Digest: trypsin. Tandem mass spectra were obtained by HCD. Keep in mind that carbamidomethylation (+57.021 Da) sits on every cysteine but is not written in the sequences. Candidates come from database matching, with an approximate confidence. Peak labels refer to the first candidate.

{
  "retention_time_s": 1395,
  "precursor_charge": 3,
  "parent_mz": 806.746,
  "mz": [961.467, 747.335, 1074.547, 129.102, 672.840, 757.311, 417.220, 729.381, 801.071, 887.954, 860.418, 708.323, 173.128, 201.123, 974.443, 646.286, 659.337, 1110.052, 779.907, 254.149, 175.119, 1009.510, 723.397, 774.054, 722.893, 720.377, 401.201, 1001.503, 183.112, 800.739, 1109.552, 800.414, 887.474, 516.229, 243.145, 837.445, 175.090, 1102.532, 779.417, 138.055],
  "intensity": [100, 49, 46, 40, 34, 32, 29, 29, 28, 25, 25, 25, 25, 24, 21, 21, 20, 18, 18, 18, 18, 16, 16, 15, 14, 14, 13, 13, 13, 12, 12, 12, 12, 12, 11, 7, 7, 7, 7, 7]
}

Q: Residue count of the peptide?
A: The peptide is 22 residues long.

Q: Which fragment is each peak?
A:
175.119,y1 +R
417.220,y3 +QN
646.286,y5 +ND
747.335,y6 +T
860.418,y7 +I
961.467,y8 +T
1074.547,y9 +I
722.893,y12^2+ +KNK
887.954,y16^2+
1009.510,y18^2+ +DK
1109.552,y20^2+ +AE
201.123,b2 +VT
401.201,b4 +AE
516.229,b5 +D
974.443,b10
1102.532,b11 +K
672.840,b13^2+ +NK
729.381,b14^2+ +I
779.907,b15^2+ +T
1001.503,b19^2+
800.414,y14-NH3^2+
183.112,b2-H2O
254.149,b3-H2O
720.377,b14-H2O^2+
173.128,a2
800.739,precursor-H2O^3+
801.071,precursor-NH3^3+
243.145,internal KN
723.397,y12^2+ isotope
1110.052,y20^2+ isotope

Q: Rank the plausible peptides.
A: VTAEDKGTGN(deam)KNKITITNDQNR
Match confidence: secure

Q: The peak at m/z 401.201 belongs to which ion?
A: That's b4 at m/z 401.201, in other words the first 4 residues (VTAE), charge 1+.

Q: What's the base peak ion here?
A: Assignment for m/z 961.467: y8, i.e. the last 8 residues (TITNDQNR), charge 1+.

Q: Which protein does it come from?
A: Endoplasmic reticulum chaperone BiP (HSPA5, P11021), residues 511 to 532.

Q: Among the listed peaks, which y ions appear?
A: y1, y3, y5, y6, y7, y8, y9, y12, y16, y18 and y20.